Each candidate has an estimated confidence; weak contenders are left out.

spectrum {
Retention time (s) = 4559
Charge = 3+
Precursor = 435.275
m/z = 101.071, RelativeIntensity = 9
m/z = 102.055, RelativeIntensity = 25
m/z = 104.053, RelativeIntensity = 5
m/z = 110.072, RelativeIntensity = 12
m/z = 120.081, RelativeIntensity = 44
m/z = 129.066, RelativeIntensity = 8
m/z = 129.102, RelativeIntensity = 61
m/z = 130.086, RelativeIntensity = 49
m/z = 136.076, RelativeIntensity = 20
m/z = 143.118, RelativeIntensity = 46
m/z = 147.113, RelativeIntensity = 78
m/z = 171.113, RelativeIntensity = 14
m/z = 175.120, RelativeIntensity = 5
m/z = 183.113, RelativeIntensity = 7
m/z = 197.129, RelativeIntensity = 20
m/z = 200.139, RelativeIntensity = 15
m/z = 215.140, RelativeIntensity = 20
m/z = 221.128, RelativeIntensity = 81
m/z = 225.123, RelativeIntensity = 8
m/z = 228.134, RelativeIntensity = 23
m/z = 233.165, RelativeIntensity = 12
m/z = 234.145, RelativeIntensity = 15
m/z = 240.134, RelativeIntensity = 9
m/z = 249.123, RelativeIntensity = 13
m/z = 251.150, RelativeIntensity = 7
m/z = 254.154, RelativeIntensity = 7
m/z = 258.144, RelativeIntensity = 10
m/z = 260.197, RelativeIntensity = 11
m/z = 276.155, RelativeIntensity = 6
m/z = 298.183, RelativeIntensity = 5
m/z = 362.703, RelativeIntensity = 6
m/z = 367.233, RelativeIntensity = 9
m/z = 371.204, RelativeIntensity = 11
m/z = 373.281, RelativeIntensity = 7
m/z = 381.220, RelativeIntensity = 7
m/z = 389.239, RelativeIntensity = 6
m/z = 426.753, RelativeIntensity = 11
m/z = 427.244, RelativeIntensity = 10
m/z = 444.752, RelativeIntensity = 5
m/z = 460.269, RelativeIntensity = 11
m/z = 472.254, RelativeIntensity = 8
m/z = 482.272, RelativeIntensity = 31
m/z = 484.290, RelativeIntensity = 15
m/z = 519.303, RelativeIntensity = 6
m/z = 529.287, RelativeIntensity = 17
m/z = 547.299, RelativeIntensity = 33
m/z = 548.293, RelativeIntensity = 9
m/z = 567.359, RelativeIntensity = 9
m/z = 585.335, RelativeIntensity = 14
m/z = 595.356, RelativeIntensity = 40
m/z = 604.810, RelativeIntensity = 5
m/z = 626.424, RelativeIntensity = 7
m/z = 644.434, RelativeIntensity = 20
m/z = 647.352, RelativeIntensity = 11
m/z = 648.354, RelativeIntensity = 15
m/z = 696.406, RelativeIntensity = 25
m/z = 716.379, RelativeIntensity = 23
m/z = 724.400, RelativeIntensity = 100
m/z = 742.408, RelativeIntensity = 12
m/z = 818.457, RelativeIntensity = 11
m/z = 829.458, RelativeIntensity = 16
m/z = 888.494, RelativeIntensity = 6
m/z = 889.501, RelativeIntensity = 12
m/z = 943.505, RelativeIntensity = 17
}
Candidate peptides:
* RFVGSLGTIIIK 0.99
Molecular formula: C61H106N16O15
Intensity explained: 31%
Bond coverage: 7 of 11
Protein: Myotubularin-related protein 9 (Mtmr9, Q9Z2D0)
Residues: 61-72
Species: Mus musculus
Neutral mass: 1302.803 Da
Stretches of unproven order: R1-G4, G7-T8
Annotated peaks:
120.08 imm(F)
129.10 y1-H2O
130.09 y1-NH3
147.11 y1
240.13 internal-GSL-H2O
258.14 internal-GSL
260.20 y2
373.28 y3
460.27 b4
519.30 a5
529.29 b5-H2O
547.30 b5
626.42 y6-H2O
644.43 y6
818.46 b8
Probable second peptide in the scan: TFINLMTHISK, 3+, precursor 435.57. Ions: y2 234.15, b2 249.12, y4 484.29, y5 585.34, y6 716.38, y7 829.46, y8 943.51

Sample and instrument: This one is from Mus musculus. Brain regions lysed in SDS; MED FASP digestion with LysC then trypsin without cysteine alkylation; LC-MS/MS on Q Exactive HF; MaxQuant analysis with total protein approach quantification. The sample: strain: C57BL/10J; extract: SDS lysate, MED FASP LysC and trypsin digest. The sample was digested using trypsin. The instrument was Q Exactive HF, and the fragmentation method was HCD.